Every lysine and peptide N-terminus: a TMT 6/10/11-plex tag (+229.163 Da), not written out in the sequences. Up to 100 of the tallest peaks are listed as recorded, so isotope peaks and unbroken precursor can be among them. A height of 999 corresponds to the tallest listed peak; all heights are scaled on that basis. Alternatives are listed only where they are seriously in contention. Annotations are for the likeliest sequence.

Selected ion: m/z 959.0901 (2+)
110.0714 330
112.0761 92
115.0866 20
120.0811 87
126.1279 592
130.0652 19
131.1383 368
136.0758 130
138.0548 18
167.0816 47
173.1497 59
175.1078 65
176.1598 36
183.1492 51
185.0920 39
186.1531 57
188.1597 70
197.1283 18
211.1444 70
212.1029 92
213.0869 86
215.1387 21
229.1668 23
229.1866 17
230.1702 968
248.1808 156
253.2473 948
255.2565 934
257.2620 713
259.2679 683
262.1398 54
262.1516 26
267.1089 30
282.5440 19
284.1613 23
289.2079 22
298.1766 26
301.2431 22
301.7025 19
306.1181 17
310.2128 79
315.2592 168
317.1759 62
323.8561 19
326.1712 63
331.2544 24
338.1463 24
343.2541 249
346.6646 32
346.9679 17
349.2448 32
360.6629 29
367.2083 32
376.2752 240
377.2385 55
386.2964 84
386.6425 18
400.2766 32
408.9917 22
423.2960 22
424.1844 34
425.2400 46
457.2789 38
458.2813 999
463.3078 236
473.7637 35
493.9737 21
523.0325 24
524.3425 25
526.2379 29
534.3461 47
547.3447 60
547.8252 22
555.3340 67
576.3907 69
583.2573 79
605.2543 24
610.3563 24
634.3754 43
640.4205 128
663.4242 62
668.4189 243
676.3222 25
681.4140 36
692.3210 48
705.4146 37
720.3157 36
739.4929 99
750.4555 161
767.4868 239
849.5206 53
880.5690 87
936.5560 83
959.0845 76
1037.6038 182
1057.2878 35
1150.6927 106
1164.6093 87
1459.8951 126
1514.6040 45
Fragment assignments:
376.2752,y1
463.3078,y2
576.3907,y3
663.4242,y4
750.4555,y5
849.5206,y6
936.5560,y7
1037.6038,y8
1150.6927,y9
1459.8951,y12
343.2541,b1
458.2813,b2
555.3340,b3
668.4189,b4
767.4868,b5
880.5690,b6
315.2592,a1
640.4205,a4
739.4929,a5
959.0845,prec^2
310.2128,int PLV
326.1712,int DPL
423.2960,int PLVI
425.2400,int DPLV
524.3425,int PLVIT
230.1702,whole tag
126.1279,tag reporter
131.1383,tag reporter
Candidate peptides:
- LDPLVITSVSSLSK - very strong
Modifications: only the fixed ones
Monoisotopic mass: 1916.1600 Da
Precursor error: +3.0 ppm
Backbone bonds with an ion: 13 of 13
Protein match: Anamorsin homolog (KIW84_073998, A0A9D4ZWA8)
Protein positions: 38-51
Organism: Pisum sativum
Neutral mass: 1916.166 Da
Residues the ladder does not order: none

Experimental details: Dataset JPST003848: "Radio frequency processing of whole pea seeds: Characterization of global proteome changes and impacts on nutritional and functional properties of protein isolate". The sample comes from Lathyrus oleraceus subsp. oleraceus. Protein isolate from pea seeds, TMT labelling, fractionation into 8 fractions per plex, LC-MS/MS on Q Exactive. The sample: material: seed protein isolate. Proteolytic enzyme: trypsin. Instrument: Q Exactive.